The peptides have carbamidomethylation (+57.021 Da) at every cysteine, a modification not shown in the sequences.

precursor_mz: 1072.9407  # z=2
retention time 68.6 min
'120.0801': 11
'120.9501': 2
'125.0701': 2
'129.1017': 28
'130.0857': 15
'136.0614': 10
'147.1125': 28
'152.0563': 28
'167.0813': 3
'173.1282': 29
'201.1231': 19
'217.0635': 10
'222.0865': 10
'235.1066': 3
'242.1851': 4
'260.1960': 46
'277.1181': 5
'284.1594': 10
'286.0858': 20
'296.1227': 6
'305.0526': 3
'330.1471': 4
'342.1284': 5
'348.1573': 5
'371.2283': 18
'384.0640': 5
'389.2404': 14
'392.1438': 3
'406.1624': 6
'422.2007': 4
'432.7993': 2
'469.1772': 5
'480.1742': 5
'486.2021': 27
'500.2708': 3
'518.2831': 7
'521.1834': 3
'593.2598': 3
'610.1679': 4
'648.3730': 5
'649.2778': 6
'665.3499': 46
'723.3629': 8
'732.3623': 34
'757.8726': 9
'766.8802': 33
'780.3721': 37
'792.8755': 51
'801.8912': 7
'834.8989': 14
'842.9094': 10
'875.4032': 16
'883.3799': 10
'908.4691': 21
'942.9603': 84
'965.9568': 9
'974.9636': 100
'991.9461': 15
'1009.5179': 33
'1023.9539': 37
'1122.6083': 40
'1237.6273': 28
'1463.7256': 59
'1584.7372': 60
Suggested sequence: SLM(+15.99)S(+79.97)S(+79.97)PEDLTKDFEELK - 99%
Modified residues: oxidation on M3, phosphorylation on S4 and phosphorylation on S5; Molecular formula: C85H139N19O39P2S; Calculated monoisotopic mass: 2143.8674 Da; Error: -0.2 ppm; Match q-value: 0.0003; Protein match: Microtubule-associated protein 1B (Map1b, P14873); Residues: 825-841; Order not shown by the fragments: S1-L2, P6-E7
Labelled peaks:
'120.0801': 11 (immonium F)
'120.9501': 2 (none)
'125.0701': 2 (none)
'129.1017': 28 (y1-H2O)
'130.0857': 15 (y1-NH3)
'136.0614': 10 (none)
'147.1125': 28 (y1)
'152.0563': 28 (none)
'167.0813': 3 (none)
'173.1282': 29 (a2)
'201.1231': 19 (b2)
'217.0635': 10 (none)
'222.0865': 10 (none)
'235.1066': 3 (none)
'242.1851': 4 (y2-H2O)
'260.1960': 46 (y2)
'277.1181': 5 (int. FE)
'284.1594': 10 (b3-CH4SO)
'286.0858': 20 (none)
'296.1227': 6 (none)
'305.0526': 3 (none)
'330.1471': 4 (b3-H2O)
'342.1284': 5 (int. PED)
'348.1573': 5 (b3)
'371.2283': 18 (y3-H2O)
'384.0640': 5 (none)
'389.2404': 14 (y3)
'392.1438': 3 (int. DFE)
'406.1624': 6 (int. FEE)
'422.2007': 4 (none)
'432.7993': 2 (none)
'469.1772': 5 (none)
'480.1742': 5 (none)
'486.2021': 27 (none)
'500.2708': 3 (y4-H2O)
'518.2831': 7 (y4)
'521.1834': 3 (int. DFEE)
'593.2598': 3 (none)
'610.1679': 4 (none)
'648.3730': 5 (none)
'649.2778': 6 (none)
'665.3499': 46 (y5)
'723.3629': 8 (y12-H2O^2+)
'732.3623': 34 (y12^2+)
'757.8726': 9 (none)
'766.8802': 33 (y13-H3PO4^2+)
'780.3721': 37 (y6)
'792.8755': 51 (none)
'801.8912': 7 (none)
'834.8989': 14 (none)
'842.9094': 10 (none)
'875.4032': 16 (none)
'883.3799': 10 (none)
'908.4691': 21 (y7)
'942.9603': 84 (none)
'965.9568': 9 (none)
'974.9636': 100 (none)
'991.9461': 15 (none)
'1009.5179': 33 (y8)
'1023.9539': 37 (prec-H3PO4^2+)
'1122.6083': 40 (y9)
'1237.6273': 28 (y10)
'1463.7256': 59 (y12)
'1584.7372': 60 (none)

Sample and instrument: The sample was sourced from Mus musculus. The study asks how doxorubicin-induced reprogramming of tumour endothelial cells alters angiocrine signalling and promotes chemoresistance in the MMTV-PyMT mouse breast cancer model. For phosphoproteomics, MMTV-PyMT tumour-derived cancer cells were primed with conditioned media from tumour endothelial cells treated with vehicle or doxorubicin, then treated with vehicle (PBS) or doxorubicin for 45 minutes or 2 days. The sample: strain: MMTV-PyMT tumour-derived cancer cells; material: cultured tumour epithelial cells; time: 2 days; extract: phosphopeptides (TiO2 enrichment). Proteolytic enzyme: trypsin. Analysis was carried out on Q Exactive.